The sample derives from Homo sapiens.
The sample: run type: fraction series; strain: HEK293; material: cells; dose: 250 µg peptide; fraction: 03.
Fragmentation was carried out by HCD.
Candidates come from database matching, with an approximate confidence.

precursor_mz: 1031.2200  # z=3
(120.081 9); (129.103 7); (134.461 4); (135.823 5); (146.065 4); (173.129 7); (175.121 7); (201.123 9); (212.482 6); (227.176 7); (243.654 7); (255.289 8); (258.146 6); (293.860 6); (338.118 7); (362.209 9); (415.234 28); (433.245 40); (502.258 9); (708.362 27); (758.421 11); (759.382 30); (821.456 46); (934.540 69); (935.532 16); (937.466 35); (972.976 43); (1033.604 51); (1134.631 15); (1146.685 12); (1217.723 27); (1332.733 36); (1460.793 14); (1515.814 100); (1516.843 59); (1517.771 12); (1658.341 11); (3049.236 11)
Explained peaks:
  175.12 y1 +R
  708.36 y5
  821.46 y6 +L
  934.54 y7 +I
  1033.60 y8 +V
  1146.69 y9 +L
  1217.72 y10 +A
  1332.73 y11 +D
  1460.79 y12 +Q
  201.12 b2 +SL
  258.15 b3 +G
  1517.77 b14
  759.38 b14 2+
  937.47 b17 2+ +LQD
  972.98 b18 2+ +A
  173.13 a2
  227.18 int IL
Top candidate: SLGVNPHVNHLYADLQDALVILQLYER as its M+1 isotope
Estimated confidence: 90%
Mods: none; Chemical formula: C140H220N38O41; Explained intensity: 54%; From protein: Plastin-3 (PLS3, P13797); Location: 409-435; Neutral mass: 3090.638 Da (M+1 peak)